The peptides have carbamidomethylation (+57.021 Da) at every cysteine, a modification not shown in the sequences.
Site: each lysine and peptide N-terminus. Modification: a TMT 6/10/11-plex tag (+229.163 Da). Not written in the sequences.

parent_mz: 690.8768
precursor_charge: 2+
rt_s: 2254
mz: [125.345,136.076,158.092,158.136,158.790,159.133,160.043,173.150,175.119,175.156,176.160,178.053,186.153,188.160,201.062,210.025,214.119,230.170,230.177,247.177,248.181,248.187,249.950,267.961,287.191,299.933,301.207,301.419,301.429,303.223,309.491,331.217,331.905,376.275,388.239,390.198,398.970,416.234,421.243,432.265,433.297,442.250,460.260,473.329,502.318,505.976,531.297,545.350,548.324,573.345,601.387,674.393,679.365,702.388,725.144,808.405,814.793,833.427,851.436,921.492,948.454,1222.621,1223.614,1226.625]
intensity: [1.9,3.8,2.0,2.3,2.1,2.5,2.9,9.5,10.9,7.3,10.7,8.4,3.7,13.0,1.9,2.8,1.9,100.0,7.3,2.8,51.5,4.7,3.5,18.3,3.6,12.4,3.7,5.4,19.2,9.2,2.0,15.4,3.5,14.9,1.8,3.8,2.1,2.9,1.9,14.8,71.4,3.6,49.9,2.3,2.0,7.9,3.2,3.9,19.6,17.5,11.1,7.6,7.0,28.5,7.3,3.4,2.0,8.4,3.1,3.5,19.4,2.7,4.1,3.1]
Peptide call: TEIEMDGK
Confidence: almost certain, 99%
Not ruled out: none in contention
Chemical formula: C53[13C]8H103N11[15N]2O20S
Precursor error: +1.3 ppm
Intensity explained: 59%
Bond coverage: 7 of 7
Neutral mass: 1379.739 Da
Interpreted peaks: 230.17: tag ion, 303.22: a1, 331.22: b1, 376.28: y1, 432.27: a2, 433.30: y2, 442.25: b2-H2O, 460.26: b2, 531.30: y3-NH3, 545.35: a3, 548.32: y3, 573.35: b3, 674.39: a4, 679.37: y4, 702.39: b4, 808.41: y5, 833.43: b5, 921.49: y6, 948.45: b6

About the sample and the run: Organism(s): Mus musculus. Experimental condition: run type: fraction series; material: hippocampus; time: 12 months of age; extract: RIPA-insoluble fraction (8 M urea, 2% SDS); tmt mix: wild type and N40K transgenic; fraction: 28. For digestion, trypsin was used. The peptide ions were fragmented by HCD; the mass spectrometer was Q Exactive HF.